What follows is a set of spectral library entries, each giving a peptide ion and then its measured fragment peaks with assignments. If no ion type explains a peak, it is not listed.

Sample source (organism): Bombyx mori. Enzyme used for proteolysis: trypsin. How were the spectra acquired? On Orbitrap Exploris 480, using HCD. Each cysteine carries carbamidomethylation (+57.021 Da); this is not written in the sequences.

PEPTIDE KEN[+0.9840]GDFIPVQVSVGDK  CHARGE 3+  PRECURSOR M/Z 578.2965
<peaks>
692.290 : 999 <b6>
169.134 : 829 <internal-PV-CO>
928.510 : 734 <y9>
805.376 : 699 <b7>
732.390 : 599 <y7>
505.263 : 514 <y5>
604.332 : 455 <y6>
325.188 : 411 <internal-PVQ>
197.129 : 376 <internal-PV>
464.755 : 340 <y9++>
715.363 : 335 <y7-NH3>
319.164 : 326 <y3>
545.213 : 312 <b5>
831.463 : 279 <y8>
777.380 : 204 <a7>
664.296 : 198 <a6>
228.134 : 189 <internal-VQ>
418.229 : 173 <y4>
527.213 : 164 <b5-H2O>
674.279 : 152 <b6-H2O>
</peaks>
How sure: good

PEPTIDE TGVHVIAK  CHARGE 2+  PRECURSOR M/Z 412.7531
<peaks>
129.102 : 999 <y1-H2O>
147.113 : 771 <y1>
130.086 : 711 <y1-NH3>
110.071 : 574 <imm H>
284.185 : 486 <y5++>
494.273 : 486 <b5>
567.362 : 469 <y5>
218.150 : 418 <y2>
395.203 : 405 <b4>
237.135 : 369 <internal-VH>
159.077 : 343 <b2>
430.302 : 288 <y4>
331.235 : 263 <y3>
362.230 : 260 <y7++>
607.357 : 210 <b6>
209.140 : 206 <internal-VH-CO>
466.279 : 196 <a5>
350.220 : 172 <internal-HVI>
131.081 : 157 <a2>
723.455 : 140 <y7>
294.156 : 134 <internal-GVH>
367.210 : 131 <a4>
393.224 : 129 <internal-GVHV>
421.258 : 124 <internal-HVIA>
333.719 : 114 <y6++>
336.204 : 109 <internal-VHV>
666.431 : 104 <y6>
200.139 : 94 <y2-H2O>
</peaks>
How sure: firm